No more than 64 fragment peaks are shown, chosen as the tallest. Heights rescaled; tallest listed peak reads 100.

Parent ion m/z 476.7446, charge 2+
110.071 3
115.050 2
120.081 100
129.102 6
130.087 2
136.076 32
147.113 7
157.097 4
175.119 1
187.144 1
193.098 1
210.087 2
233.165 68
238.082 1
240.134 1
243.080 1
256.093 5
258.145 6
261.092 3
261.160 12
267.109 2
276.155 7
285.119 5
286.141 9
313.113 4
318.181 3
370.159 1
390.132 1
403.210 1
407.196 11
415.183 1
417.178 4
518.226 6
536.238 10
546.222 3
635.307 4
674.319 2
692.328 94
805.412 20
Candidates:
1) FLGVEMEK | 0.99
Precursor mass error: +1.1 ppm | Explained intensity: 85% | Bond coverage: 7 of 7 | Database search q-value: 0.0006 | From protein: IQ motif containing GTPase activating protein 2 (Iqgap2, A0A8I6AM38) | Taxon: Rattus norvegicus | Measured neutral mass: 951.475 Da | Residues whose order the peaks leave open: none
Fragment matches: Imm-F = 120.08 | y1-H2O = 129.10 | y1-NH3 = 130.09 | y1 = 147.11 | GV internal = 157.10 | a2 = 233.17 | EM-H2O internal = 243.08 | y2-H2O = 258.15 | EM internal = 261.09 | b2 = 261.16 | y2 = 276.16 | GVE internal = 286.14 | b3 = 318.18 | EME internal = 390.13 | y7(2+) = 403.21 | y3 = 407.20 | GVEM internal = 417.18 | y4-H2O = 518.23 | y4 = 536.24 | y5 = 635.31 | y6-H2O = 674.32 | y6 = 692.33 | y7 = 805.41

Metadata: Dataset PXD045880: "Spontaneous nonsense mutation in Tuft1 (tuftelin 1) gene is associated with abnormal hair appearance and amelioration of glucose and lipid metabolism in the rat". The biological material was derived from Rattus norvegicus. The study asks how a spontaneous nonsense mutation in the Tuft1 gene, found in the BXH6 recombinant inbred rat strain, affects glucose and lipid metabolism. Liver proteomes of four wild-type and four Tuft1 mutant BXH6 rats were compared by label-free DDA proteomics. Protein digestion was performed with trypsin. Spectra were recorded on Orbitrap Exploris 480 using HCD fragmentation.